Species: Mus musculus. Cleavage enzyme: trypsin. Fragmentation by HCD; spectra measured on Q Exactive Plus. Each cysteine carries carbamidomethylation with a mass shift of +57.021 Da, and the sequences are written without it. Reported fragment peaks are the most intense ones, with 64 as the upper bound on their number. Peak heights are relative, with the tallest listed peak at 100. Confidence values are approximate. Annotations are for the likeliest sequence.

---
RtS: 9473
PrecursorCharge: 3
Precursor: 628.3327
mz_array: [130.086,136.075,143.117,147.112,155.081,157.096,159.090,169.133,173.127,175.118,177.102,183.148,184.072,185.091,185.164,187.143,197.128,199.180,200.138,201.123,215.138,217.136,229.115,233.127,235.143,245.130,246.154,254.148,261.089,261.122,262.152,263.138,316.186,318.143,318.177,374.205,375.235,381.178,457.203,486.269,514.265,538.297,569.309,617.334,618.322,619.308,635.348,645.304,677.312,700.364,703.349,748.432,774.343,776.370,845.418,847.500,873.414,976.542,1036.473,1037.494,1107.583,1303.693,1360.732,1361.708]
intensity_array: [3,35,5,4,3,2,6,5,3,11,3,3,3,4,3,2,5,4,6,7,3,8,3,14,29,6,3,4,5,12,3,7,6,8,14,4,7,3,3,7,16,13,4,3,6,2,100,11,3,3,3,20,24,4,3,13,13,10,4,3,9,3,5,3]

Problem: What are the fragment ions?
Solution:
175.118 y1+ +R
262.152 y2+ +S
375.235 y3+ +L
538.297 y4+ +Y
635.348 y5+ +P
318.177 y5++
748.432 y6+ +L
847.500 y7+ +V
976.542 y8+ +E
1107.583 y9+ +M
1303.693 y11+ +PV
1360.732 y12+ +G
263.138 b2+ +YV
1036.473 b9+
617.334 y5-H2O+
618.322 y5-NH3+
245.130 b2-H2O+
235.143 a2+
155.081 int. GP
169.133 int. VP-CO
173.127 int. LS-CO
197.128 int. VP
201.123 int. LS
229.115 int. EV
233.127 int. PY-CO
254.148 int. GPV
261.089 int. ME
261.122 int. PY
318.143 int. PYG
374.205 int. LPY
514.265 int. PYGPV
645.304 int. PYGPVM
136.075 Imm-Y

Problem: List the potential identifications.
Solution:
#1 YVPYGPVMEVLPYLSR 99%

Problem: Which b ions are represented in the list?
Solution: b2 and b9.

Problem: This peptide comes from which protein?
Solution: Proline dehydrogenase 1, mitochondrial (Prodh, Q9WU79), residues 547 to 562.

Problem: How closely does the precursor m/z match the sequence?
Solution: The error is +3.4 ppm, given a calculated m/z of 628.3306.